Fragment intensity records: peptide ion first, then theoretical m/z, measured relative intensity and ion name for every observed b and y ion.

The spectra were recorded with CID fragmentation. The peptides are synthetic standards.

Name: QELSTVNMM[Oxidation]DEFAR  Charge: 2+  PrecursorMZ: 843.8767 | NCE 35
{1029.413, 999} = y8
{1128.481, 214} = y9
{1316.561, 200} = y11
{1229.529, 175} = y10
{915.370, 171} = y7
{715.326, 128} = y12^2+
{658.341, 114} = b6
{658.784, 114} = y11^2+
{522.267, 114} = y4
{637.294, 111} = y5
{784.329, 102} = y6
{1429.645, 91} = y12
{393.224, 89} = y3
{371.193, 84} = b3
{1165.486, 48} = b10
{615.268, 42} = y10^2+
{779.847, 37} = y13^2+
{458.189, 24} = y7^2+
{458.225, 24} = b4
{258.108, 24} = b2
{1512.635, 22} = b13
{903.424, 21} = b8
{1294.529, 21} = b11
{772.384, 20} = b7
{564.744, 19} = y9^2+
{1441.597, 18} = b12
{515.210, 16} = y8^2+
{559.272, 12} = b5
{1050.459, 12} = b9
{246.156, 10} = y2
{1558.688, 3} = y13

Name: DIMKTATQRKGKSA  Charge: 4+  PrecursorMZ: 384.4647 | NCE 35
{436.247, 999} = y12^3+
{524.299, 327} = y10^2+
{473.942, 211} = y13^3+
{438.257, 149} = y8^2+
{229.118, 126} = b2
{589.301, 63} = b5
{588.346, 63} = y11^2+
{453.591, 38} = b12^3+
{482.601, 34} = b13^3+
{362.203, 22} = y4
{387.733, 21} = y7^2+
{360.159, 11} = b3
{177.087, 8} = y2
{323.703, 7} = y6^2+
{349.187, 5} = b9^3+
{490.298, 5} = y5
{330.673, 5} = b6^2+
{660.339, 4} = b6
{653.867, 4} = y12^2+
{445.226, 3} = b8^2+
{245.653, 3} = y5^2+
{391.885, 2} = b10^3+
{244.631, 2} = b4^2+
{216.138, 2} = y6^3+
{587.324, 2} = b10^2+
{410.892, 2} = b11^3+
{305.182, 2} = y3
{181.605, 1} = y4^2+
{381.197, 1} = b7^2+
{774.458, 1} = y7
{875.506, 1} = y8
{153.095, 1} = y3^2+
{946.543, 1} = y9
{710.409, 1} = y13^2+
{1047.591, 1} = y10

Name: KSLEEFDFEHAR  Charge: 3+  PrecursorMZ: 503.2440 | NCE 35
{690.315, 999} = y11^2+
{330.167, 311} = y5^2+
{383.215, 292} = y3
{646.799, 196} = y10^2+
{461.214, 173} = y7^2+
{849.399, 160} = b7
{175.119, 149} = y1
{659.326, 136} = y5
{512.258, 135} = y4
{590.257, 127} = y9^2+
{774.353, 94} = y6
{587.304, 76} = b5
{246.156, 71} = y2
{921.421, 60} = y7
{329.218, 60} = b3
{387.680, 57} = y6^2+
{458.261, 55} = b4
{192.111, 45} = y3^2+
{667.307, 44} = b11^2+
{734.372, 40} = b6
{525.736, 39} = y8^2+
{631.788, 39} = b10^2+
{425.203, 37} = b7^2+
{1050.464, 34} = y8
{996.467, 23} = b8
{256.632, 19} = y4^2+
{1179.506, 14} = y9
{294.155, 13} = b5^2+
{1125.510, 12} = b9
{216.134, 10} = b2
{563.259, 9} = b9^2+
{498.737, 1} = b8^2+
{165.113, 1} = b3^2+

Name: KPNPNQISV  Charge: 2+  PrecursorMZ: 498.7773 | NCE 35
{792.436, 999} = b7
{440.238, 768} = b8^2+
{205.118, 457} = y2
{396.722, 254} = b7^2+
{679.352, 252} = b6
{340.180, 116} = b6^2+
{340.198, 116} = b3
{879.468, 111} = b8
{226.155, 86} = b2
{771.400, 86} = y7
{657.357, 62} = y6
{318.202, 51} = y3
{551.294, 32} = b5
{446.261, 29} = y4
{437.251, 29} = b4
{276.150, 28} = b5^2+
{219.129, 7} = b4^2+
{868.452, 4} = y8
{560.304, 4} = y5

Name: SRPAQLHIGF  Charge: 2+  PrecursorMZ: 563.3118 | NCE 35
{395.720, 999} = b7^2+
{452.262, 687} = b8^2+
{480.772, 504} = b9^2+
{790.432, 347} = b7
{653.373, 214} = b6
{540.289, 198} = b5
{882.483, 109} = y8
{336.192, 77} = y3
{473.251, 77} = y4
{244.140, 51} = b2
{223.108, 40} = y2
{586.335, 36} = y5
{166.086, 23} = y1
{327.190, 20} = b6^2+
{441.745, 20} = y8^2+
{960.537, 16} = b9
{412.230, 13} = b4
{903.516, 12} = b8
{714.393, 11} = y6
{270.648, 6} = b5^2+
{341.193, 4} = b3
{393.219, 4} = y7^2+
{785.430, 4} = y7

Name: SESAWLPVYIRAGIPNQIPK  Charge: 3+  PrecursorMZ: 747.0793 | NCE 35
{783.462, 999} = y14^2+
{840.004, 634} = y15^2+
{674.314, 257} = b6
{357.250, 91} = y3
{998.536, 86} = b18^2+
{561.230, 79} = b5
{696.404, 78} = y6
{685.401, 50} = y12^2+
{715.875, 42} = b13^2+
{547.327, 40} = y10^2+
{687.364, 39} = b12^2+
{772.417, 33} = b14^2+
{820.943, 32} = b15^2+
{651.846, 31} = b11^2+
{599.351, 30} = y5
{870.436, 29} = b8
{937.547, 28} = y9
{771.367, 27} = b7
{877.965, 27} = b16^2+
{300.179, 26} = y5^2+
{941.994, 25} = b17^2+
{1033.499, 25} = b9
{375.151, 25} = b4
{603.870, 21} = y11^2+
{809.488, 19} = y7
{304.114, 19} = b3
{217.082, 18} = b2
{348.706, 17} = y6^2+
{469.277, 14} = y9^2+
{405.248, 13} = y7^2+
{244.166, 13} = y2
{1076.599, 13} = y19^2+
{243.158, 12} = y4^2+
{866.509, 10} = y8
{485.308, 8} = y4
{1093.648, 8} = y10
{1146.583, 6} = b10
{1206.732, 5} = y11
{433.758, 5} = y8^2+
{1543.827, 3} = b14
{1430.743, 2} = b13
{1302.684, 2} = b11

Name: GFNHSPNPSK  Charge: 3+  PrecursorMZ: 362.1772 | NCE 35
{426.193, 999} = b8^2+
{440.717, 667} = y8^2+
{331.198, 506} = y3
{456.199, 126} = b4
{205.097, 99} = b2
{377.667, 96} = b7^2+
{315.166, 50} = y6^2+
{445.241, 48} = y4
{166.102, 40} = y3^2+
{271.650, 37} = y5^2+
{272.119, 36} = b5^2+
{147.113, 33} = y1
{543.231, 33} = b5
{234.145, 29} = y2
{542.293, 26} = y5
{320.646, 26} = b6^2+
{383.696, 25} = y7^2+
{640.284, 21} = b6
{629.325, 19} = y6
{469.709, 18} = b9^2+
{754.327, 11} = b7
{319.140, 7} = b3
{223.124, 6} = y4^2+
{514.251, 6} = y9^2+
{228.603, 6} = b4^2+

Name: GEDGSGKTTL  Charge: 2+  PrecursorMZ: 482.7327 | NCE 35
{778.394, 999} = y8
{833.364, 467} = b9
{187.071, 439} = b2
{389.701, 401} = y8^2+
{519.314, 355} = y5
{446.152, 169} = b5
{663.367, 166} = y7
{606.346, 157} = y6
{417.185, 139} = b9^2+
{732.316, 130} = b8
{233.150, 106} = y2
{359.120, 105} = b4
{631.268, 94} = b7
{302.098, 94} = b3
{454.222, 61} = y9^2+
{462.292, 56} = y4
{334.197, 41} = y3
{316.138, 33} = b7^2+
{260.160, 16} = y5^2+
{503.173, 11} = b6

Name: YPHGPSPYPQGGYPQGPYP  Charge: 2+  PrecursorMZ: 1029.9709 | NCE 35
{972.439, 999} = b18^2+
{658.320, 462} = y6
{996.457, 274} = b9
{1401.622, 237} = b13
{1498.675, 214} = b14
{561.267, 148} = y5
{1063.484, 130} = y10
{899.405, 114} = b8
{890.908, 88} = b17^2+
{842.381, 76} = b16^2+
{1160.537, 76} = y11
{813.870, 62} = b15^2+
{1238.559, 57} = b12
{948.439, 54} = y18^2+
{749.841, 49} = b14^2+
{433.208, 49} = y4
{1626.734, 48} = b15
{1420.653, 48} = y13
{1124.516, 48} = b10
{821.383, 46} = y7
{935.426, 32} = y9
{878.404, 31} = y8
{376.187, 29} = y3
{701.315, 28} = b13^2+
{1661.759, 26} = y16
{1683.755, 21} = b16
{455.204, 19} = b4
{1780.808, 19} = b17
{552.257, 18} = b5
{639.289, 15} = b6
{562.762, 9} = b10^2+
{1323.600, 9} = y12
{398.182, 5} = b3
{1181.537, 5} = b11

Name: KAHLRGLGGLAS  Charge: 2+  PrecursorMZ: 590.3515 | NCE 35
{537.830, 999} = b11^2+
{502.312, 554} = b10^2+
{490.785, 321} = y10^2+
{526.304, 157} = y11^2+
{776.489, 139} = b7
{843.505, 119} = y9
{980.564, 103} = y10
{1051.601, 96} = y11
{730.421, 77} = y8
{517.298, 67} = y6
{606.383, 60} = b5
{445.770, 56} = b9^2+
{833.510, 55} = b8
{1003.616, 39} = b10
{417.259, 33} = b8^2+
{663.405, 31} = b6
{890.532, 27} = b9
{337.198, 27} = b3
{450.282, 25} = b4
{200.139, 22} = b2
{388.748, 20} = b7^2+
{404.214, 18} = y5
{1074.653, 14} = b11
{422.256, 13} = y9^2+
{347.193, 12} = y4
{332.206, 8} = b6^2+
{177.087, 6} = y2
{290.171, 3} = y3

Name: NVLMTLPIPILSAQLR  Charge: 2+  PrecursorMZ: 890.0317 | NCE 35
{1107.688, 999} = y10
{672.375, 166} = b6
{897.552, 157} = y8
{726.934, 121} = y13^2+
{1220.772, 99} = y11
{783.476, 54} = y14^2+
{559.291, 53} = b5
{1321.820, 48} = y12
{769.428, 34} = b7
{800.499, 31} = y7
{661.414, 28} = y12^2+
{574.331, 28} = y5
{882.512, 26} = b8
{1292.765, 24} = b12
{1452.861, 23} = y13
{1010.636, 21} = y9
{327.203, 20} = b3
{687.415, 18} = y6
{1092.649, 17} = b10
{458.243, 16} = b4
{1604.944, 15} = b15
{979.565, 13} = b9
{1491.860, 13} = b14
{416.262, 11} = y3
{487.299, 10} = y4
{1205.733, 10} = b11
{288.203, 7} = y2
{1565.945, 7} = y14
{554.348, 2} = y10^2+